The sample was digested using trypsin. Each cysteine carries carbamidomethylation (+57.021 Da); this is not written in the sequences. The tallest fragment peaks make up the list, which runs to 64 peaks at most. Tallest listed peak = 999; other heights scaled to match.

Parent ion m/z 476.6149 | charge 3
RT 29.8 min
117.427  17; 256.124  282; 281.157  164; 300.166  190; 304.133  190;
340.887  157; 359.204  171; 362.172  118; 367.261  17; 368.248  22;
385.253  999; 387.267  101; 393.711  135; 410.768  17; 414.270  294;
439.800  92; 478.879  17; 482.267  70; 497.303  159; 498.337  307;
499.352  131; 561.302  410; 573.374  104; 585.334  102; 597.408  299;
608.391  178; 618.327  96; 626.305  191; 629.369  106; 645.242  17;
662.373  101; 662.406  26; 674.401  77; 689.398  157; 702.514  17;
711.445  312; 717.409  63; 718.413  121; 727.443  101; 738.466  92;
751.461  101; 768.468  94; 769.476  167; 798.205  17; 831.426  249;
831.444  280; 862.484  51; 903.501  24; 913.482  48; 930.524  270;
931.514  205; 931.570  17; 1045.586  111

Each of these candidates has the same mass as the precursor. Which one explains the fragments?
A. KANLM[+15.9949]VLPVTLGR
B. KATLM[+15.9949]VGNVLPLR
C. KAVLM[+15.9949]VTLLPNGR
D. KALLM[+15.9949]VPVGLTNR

It's B: KATLM[+15.9949]VGNVLPLR. The counts of b and y ions that match are 0 for A, 12 for B, 0 for C and 1 for D.

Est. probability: 0.99
Assignments: y3 (385.253) | b5 (561.302) | y6 (711.445) | y4 (498.337) | y5 (597.408) | b4 (414.270) | b8 (831.444) | b9 (930.524) | M[+15.9949]VG internal (304.133) | b7++ (359.204) | b5++ (281.157) | a7 (689.398) | TLM[+15.9949] internal (362.172) | y7-NH3 (751.461) | y7 (768.468) | b7 (717.409) | b9-NH3 (913.482)